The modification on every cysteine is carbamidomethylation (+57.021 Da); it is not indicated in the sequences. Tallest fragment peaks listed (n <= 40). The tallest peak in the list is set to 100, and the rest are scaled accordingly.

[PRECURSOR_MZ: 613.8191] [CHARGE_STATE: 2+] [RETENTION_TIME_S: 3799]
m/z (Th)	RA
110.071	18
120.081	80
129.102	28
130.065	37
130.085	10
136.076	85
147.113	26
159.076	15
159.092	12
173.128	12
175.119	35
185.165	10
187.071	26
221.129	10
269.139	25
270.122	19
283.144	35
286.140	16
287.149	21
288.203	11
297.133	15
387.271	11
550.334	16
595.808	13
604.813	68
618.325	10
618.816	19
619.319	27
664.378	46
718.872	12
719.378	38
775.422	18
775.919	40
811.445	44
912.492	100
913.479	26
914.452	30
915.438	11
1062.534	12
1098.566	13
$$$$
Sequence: QWTFNYVLR
Confidence: confident
Lower-ranked matches: none
Mods: none; Explained intensity: 51%; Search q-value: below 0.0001; Source protein: Rab-like protein 6 (Rabl6, Q5U3K5); Position in protein: 152-160; Taxon: Mus musculus; Precursor neutral mass: 1225.624 Da
What each peak is: immonium F = 120.08, immonium Y = 136.08, immonium W = 159.09, y1 = 175.12, a2 = 287.15, y2 = 288.20, b2-H2O = 297.13, y3 = 387.27, y4 = 550.33, prec-H2O++ = 604.81, y5 = 664.38, y6 = 811.45, y7 = 912.49, y8 = 1098.57

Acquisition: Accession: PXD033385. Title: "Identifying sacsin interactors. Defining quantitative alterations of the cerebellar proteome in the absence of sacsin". Organisms in this study: Homo sapiens and Mus musculus. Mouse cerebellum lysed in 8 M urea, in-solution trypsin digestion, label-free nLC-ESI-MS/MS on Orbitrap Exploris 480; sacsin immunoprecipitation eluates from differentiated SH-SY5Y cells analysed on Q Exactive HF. Experimental condition: strain: C57BL/6; material: cerebellum; genotype: wild type; extract: whole tissue lysate (8 M urea); method: Orbitrap Exploris 480. Protein cleavage by trypsin. Fragment ions were generated by HCD.